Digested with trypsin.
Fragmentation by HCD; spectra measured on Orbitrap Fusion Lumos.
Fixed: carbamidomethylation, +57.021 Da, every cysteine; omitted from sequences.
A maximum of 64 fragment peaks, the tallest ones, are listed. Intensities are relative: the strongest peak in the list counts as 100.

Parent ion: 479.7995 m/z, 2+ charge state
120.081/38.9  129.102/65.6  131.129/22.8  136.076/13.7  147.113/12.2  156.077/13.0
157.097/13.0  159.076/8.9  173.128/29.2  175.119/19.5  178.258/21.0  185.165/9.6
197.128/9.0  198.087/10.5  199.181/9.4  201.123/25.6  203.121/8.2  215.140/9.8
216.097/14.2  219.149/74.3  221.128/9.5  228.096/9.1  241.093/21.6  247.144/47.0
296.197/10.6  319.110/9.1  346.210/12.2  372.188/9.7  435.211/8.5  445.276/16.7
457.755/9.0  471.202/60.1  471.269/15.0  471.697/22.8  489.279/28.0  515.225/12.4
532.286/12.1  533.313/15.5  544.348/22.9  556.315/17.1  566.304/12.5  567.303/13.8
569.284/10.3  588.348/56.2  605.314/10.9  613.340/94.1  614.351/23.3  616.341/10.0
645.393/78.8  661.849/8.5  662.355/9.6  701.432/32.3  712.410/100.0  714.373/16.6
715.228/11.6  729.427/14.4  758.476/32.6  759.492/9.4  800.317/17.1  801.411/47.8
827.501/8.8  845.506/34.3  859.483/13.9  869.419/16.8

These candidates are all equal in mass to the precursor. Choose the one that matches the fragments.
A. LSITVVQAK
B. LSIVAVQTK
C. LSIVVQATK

LSITVVQAK (A). Matched b and y fragment ions: 8 for A, 5 for B and 5 for C.

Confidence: 99%
What each peak is: 129.102 is y(1)-H2O | 147.113 is y(1) | 173.128 is a(2) | 201.123 is b(2) | 296.197 is b(3)-H2O | 346.210 is y(3) | 445.276 is y(4) | 544.348 is y(5) | 645.393 is y(6) | 758.476 is y(7) | 827.501 is y(8)-H2O | 845.506 is y(8)